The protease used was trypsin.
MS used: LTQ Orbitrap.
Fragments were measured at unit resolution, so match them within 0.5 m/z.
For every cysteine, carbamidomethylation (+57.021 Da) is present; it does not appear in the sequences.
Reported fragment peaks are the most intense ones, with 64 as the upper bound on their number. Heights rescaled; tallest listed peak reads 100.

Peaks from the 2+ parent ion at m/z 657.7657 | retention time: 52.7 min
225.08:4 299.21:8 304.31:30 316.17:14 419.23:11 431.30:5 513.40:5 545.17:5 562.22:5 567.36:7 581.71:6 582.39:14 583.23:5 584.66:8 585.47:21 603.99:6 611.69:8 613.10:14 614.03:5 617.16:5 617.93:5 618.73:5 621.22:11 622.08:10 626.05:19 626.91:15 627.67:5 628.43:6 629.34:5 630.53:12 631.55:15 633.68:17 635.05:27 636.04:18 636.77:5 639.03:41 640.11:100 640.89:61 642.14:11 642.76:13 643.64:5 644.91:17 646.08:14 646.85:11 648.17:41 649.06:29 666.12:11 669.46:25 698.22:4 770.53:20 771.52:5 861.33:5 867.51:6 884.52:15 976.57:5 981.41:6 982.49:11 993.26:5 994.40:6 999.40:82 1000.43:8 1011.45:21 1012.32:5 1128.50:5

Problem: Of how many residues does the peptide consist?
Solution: The peptide is 10 residues long.

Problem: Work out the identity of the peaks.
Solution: [(299.21, "b2-NH3"), (304.31, "y2"), (316.17, "b2"), (419.23, "y3"), (431.30, "b3"), (582.39, "y4"), (583.23, "y4 isotope"), (628.43, "b5-H2O"), (669.46, "y5"), (770.53, "y6"), (771.52, "y6 isotope"), (867.51, "y7-NH3"), (884.52, "y7"), (982.49, "y8-NH3"), (994.40, "b8-NH3"), (999.40, "y8"), (1000.43, "y8 isotope"), (1011.45, "b8"), (1012.32, "b8 isotope"), (1128.50, "y9")]

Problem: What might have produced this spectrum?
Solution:
1) WEDNTSYDER	0.99

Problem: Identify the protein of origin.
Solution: mRNA export factor GLE1 (GLE1, Q12315), residues 408 to 417.

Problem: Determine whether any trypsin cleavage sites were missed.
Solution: The peptide contains none.

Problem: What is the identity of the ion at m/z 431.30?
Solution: Peak at m/z 431.30, assigned b3: the first 3 residues (WED), charge 1+.

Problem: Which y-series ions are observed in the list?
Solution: y2, y3, y4, y5, y6, y7, y8 and y9.